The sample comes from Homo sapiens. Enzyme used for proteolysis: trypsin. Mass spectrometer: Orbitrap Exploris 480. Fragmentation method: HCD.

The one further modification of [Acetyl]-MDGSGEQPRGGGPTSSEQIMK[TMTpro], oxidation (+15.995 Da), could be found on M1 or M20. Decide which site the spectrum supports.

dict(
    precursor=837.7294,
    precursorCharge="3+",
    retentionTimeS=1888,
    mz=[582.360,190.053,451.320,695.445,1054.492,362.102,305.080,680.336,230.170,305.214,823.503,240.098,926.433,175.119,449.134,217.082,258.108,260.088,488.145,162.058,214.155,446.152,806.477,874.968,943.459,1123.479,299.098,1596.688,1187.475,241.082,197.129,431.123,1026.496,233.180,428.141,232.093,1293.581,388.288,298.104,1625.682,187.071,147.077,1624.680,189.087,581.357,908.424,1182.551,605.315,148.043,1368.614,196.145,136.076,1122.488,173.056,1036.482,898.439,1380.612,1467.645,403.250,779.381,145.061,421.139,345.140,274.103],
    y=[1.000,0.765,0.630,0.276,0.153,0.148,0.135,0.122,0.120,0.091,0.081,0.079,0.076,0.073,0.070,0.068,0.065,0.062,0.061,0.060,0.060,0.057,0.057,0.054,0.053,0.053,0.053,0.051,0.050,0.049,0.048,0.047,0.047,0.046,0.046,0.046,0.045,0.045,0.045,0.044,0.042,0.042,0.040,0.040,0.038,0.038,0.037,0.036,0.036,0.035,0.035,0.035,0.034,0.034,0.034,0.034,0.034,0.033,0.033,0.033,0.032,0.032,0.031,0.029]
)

The modification is located at M1, i.e. [Acetyl]-M[Oxidation]DGSGEQPRGGGPTSSEQIMK[TMTpro]. Agreement with b1 at 190.053, y2 at 582.360 and y3 at 695.445 is found for M1 but not for M20.

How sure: near certain
Peaks accounted for:
y1: 451.320
y2: 582.360
y3: 695.445
y4: 823.503
y14^2: 874.968
b1: 190.053
b2: 305.080
b3: 362.102
b4: 449.134
b12: 1187.475
y4-NH3: 806.477
b2-CH4SO: 241.082
b3-CH4SO: 298.104
b4-H2O: 431.123
b5-H2O: 488.145
b12-CH4SO: 1123.479
b17-CH4SO: 1624.680
a1: 162.058
a4: 421.139
internal GS: 145.061
internal DG: 173.056
internal GE: 187.071
internal TS: 189.087
internal SE: 217.082
internal EQ-H2O: 240.098
internal EQ: 258.108
internal DGS: 260.088
internal SGE: 274.103
internal SEQ: 345.140
cleaved tag: 305.214
b17-CH4SO isotope: 1625.682